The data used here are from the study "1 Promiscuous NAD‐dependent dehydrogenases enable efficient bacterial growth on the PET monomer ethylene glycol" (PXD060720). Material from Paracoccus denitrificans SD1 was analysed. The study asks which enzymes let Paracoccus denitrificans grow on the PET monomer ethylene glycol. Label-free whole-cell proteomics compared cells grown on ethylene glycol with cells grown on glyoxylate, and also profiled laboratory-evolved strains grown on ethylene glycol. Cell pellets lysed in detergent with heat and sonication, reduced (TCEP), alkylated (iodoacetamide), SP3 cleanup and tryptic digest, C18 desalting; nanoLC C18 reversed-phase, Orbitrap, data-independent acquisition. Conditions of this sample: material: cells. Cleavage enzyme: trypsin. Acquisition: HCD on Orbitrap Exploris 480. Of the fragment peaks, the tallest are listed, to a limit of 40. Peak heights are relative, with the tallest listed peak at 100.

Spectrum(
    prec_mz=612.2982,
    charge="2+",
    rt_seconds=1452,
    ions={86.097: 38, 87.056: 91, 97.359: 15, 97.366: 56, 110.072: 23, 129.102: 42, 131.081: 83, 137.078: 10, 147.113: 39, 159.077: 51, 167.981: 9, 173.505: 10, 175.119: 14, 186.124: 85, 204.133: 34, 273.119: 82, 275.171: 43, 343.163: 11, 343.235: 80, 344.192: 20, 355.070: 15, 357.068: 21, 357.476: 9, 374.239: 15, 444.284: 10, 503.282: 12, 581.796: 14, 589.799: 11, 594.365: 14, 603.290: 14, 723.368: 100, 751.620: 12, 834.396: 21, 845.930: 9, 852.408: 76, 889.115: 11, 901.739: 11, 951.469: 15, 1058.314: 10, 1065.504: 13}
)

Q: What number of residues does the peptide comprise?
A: Peptide length = 12 residues.

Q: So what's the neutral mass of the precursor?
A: With 1.00728 as the proton mass, (m/z − 1.00728) × 2 = 1222.582 Da.

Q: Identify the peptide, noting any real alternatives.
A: SANVEGYEVAGK
Certainty: confident

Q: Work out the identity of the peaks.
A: 87.056 [N immonium] | 129.102 [y1-H2O] | 131.081 [a2] | 147.113 [y1] | 159.077 [b2] | 186.124 [y2-H2O] | 204.133 [y2] | 273.119 [b3] | 275.171 [y3] | 343.163 [internal NVE] | 374.239 [y4] | 503.282 [y5] | 603.290 [precursor-H2O²⁺] | 723.368 [y7] | 834.396 [y8-H2O] | 852.408 [y8] | 951.469 [y9]

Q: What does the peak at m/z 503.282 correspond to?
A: m/z 503.282 is y5: the last 5 residues (EVAGK), charge 1+.

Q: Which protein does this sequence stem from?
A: Peptidoglycan glycosyltransferase (Pden_0585, A1AZK3), residues 491 to 502.

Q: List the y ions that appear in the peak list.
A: y1, y2, y3, y4, y5, y7, y8 and y9.